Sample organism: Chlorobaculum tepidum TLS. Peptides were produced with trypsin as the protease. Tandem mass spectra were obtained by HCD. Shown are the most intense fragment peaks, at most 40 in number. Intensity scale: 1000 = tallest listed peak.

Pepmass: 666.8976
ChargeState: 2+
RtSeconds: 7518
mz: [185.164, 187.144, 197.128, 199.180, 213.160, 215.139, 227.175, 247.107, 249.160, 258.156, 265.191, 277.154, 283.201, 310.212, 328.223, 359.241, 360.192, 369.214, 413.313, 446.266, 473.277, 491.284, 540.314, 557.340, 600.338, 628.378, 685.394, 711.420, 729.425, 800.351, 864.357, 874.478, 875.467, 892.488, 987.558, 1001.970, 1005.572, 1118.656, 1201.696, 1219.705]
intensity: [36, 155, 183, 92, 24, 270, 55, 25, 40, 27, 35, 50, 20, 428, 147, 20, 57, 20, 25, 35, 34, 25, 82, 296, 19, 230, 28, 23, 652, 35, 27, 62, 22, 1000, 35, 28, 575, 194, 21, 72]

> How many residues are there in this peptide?
Residues: 12.

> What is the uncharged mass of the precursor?
1331.781 Da, found by subtracting 1.00728 from the m/z and multiplying the difference by 2.

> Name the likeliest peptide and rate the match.
1. ITILYTAPTAIR (0.99)

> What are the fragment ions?
187.14 is a2, 197.13 is b2-H2O, 199.18 is int(IL-CO), 215.14 is b2, 227.18 is int(IL), 249.16 is int(LY-CO), 277.15 is int(LY), 310.21 is b3-H2O, 328.22 is b3, 359.24 is y3, 491.28 is int(TILY), 540.31 is y5-NH3, 557.34 is y5, 628.38 is y6, 711.42 is y7-H2O, 729.43 is y7, 874.48 is y8-H2O, 875.47 is y8-NH3, 892.49 is y8, 987.56 is y9-H2O, 1005.57 is y9, 1118.66 is y10, 1201.70 is y11-H2O, 1219.71 is y11

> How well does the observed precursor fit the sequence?
The calculated m/z comes out at 666.8979, for an error of -0.5 ppm.

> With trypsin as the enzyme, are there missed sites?
None present.

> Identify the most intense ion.
m/z: 892.488 | Ion: y8 | Description: the last 8 residues (YTAPTAIR), charge 1+

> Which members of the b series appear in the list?
b2 and b3.